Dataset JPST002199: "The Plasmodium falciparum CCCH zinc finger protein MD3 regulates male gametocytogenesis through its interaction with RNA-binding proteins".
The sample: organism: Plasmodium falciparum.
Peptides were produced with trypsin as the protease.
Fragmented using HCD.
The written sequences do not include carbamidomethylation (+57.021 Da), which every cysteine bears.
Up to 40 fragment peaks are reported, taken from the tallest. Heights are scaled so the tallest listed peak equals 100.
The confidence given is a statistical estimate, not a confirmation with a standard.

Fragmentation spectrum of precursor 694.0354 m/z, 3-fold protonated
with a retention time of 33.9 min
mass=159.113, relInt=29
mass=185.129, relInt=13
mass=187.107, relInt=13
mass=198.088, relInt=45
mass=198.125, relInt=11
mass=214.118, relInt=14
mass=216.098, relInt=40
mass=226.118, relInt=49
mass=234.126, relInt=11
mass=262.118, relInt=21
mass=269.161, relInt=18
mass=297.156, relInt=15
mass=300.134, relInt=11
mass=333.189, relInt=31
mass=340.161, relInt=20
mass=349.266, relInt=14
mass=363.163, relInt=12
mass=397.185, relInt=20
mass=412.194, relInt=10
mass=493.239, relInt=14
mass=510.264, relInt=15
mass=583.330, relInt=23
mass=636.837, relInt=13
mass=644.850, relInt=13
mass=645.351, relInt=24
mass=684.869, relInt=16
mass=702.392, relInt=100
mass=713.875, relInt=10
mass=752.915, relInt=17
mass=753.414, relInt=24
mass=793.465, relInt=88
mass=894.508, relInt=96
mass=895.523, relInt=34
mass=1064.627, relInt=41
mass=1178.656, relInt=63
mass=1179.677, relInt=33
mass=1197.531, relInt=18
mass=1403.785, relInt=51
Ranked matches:
- GASVNFTPQNGITPLHIASR: 90%
Elemental formula: C91H146N28O28
Explained intensity: 81%
Precursor neutral mass: 2079.084 Da
Identified fragments: y13²⁺ at 702.392 | y8 at 894.508 | y7 at 793.465 | y11 at 1178.656 | y13 at 1403.785 | internal PQ at 226.118 | b3-H2O at 198.088 | y10 at 1064.627 | b3 at 216.098 | y3 at 333.189 | internal SV-CO at 159.113 | y12-NH3²⁺ at 645.351 | y14²⁺ 13C at 753.414 | y5 at 583.330 | internal NF at 262.118 | internal PQN at 340.161 | internal PQNG at 397.185 | y14²⁺ at 752.915 | b4-H2O at 297.156 | internal PQNGI at 510.264 | internal VN at 214.118 | internal IA at 185.129 | internal SV at 187.107 | y12-H2O²⁺ at 644.850 | internal NF-CO at 234.126 | internal PQ-CO at 198.125